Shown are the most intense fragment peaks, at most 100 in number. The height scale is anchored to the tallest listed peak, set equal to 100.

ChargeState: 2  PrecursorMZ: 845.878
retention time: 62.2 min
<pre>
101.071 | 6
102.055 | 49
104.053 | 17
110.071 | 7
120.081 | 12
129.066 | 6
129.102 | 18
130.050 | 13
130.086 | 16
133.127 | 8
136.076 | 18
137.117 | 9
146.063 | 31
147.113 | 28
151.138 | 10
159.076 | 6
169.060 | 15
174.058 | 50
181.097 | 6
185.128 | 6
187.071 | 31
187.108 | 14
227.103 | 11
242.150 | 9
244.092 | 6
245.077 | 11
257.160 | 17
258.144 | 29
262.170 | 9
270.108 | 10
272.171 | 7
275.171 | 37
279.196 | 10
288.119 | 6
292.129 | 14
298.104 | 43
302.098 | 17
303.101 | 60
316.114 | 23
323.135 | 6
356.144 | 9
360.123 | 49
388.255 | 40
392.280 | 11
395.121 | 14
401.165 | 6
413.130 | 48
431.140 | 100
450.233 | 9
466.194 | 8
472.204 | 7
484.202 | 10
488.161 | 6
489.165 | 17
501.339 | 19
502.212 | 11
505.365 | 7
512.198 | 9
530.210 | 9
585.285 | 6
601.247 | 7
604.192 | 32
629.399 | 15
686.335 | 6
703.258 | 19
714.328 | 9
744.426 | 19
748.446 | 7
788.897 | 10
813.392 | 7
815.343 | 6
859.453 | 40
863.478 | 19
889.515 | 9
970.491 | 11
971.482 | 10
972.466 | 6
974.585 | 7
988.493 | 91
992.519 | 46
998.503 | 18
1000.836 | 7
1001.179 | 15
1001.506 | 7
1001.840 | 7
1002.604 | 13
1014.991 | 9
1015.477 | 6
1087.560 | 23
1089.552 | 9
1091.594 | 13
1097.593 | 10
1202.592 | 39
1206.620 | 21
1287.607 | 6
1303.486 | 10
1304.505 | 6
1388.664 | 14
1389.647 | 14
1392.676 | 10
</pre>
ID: [Acetyl]-MEGEDVEDDQLLQK
Certainty: 0.99
Runners-up: none
Formula: C69H111N17O30S
Calculated mass: 1689.7403 Da
Backbone bonds with an ion: 13 of 13
Organism: Homo sapiens
Matched peaks:
y1 147.113
y2 275.171
y3 388.255
y4 501.339
y5 629.399
y6 744.426
y7 859.453
y8 988.493
y9 1087.560
y10 1202.592
y12 1388.664
b1 174.058
b2 303.101
b3 360.123
b4 489.165
b5 604.192
b6 703.258
y1-H2O 129.102
y1-NH3 130.086
y2-H2O 257.160
y2-NH3 258.144
y8-H2O 970.491
a1 146.063
int(EG-CO) 159.076
int(EG-H2O) 169.060
int(EG) 187.071
int(QL) 242.150
int(DQ) 244.092
int(ED) 245.077
int(EGE-H2O) 298.104
int(GED) 302.098
int(EGE) 316.114
int(GEDV) 401.165
int(EGED) 431.140
int(DDQL) 472.204
int(EDDQ) 488.161
immonium Q 101.071
immonium E 102.055
immonium M 104.053

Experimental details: The sample is from Homo sapiens. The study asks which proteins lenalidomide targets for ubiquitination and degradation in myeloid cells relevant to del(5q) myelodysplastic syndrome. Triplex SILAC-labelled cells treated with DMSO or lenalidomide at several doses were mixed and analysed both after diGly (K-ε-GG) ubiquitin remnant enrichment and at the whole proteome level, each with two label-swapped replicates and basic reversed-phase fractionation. Sample details: extract: whole proteome; method: triplex SILAC (light/medium/heavy), basic reversed-phase fractionation, Q Exactive; silac mix: light lenalidomide 1 uM, medium lenalidomide 10 uM, heavy DMSO; fraction: 04. How were the ions fragmented? By HCD.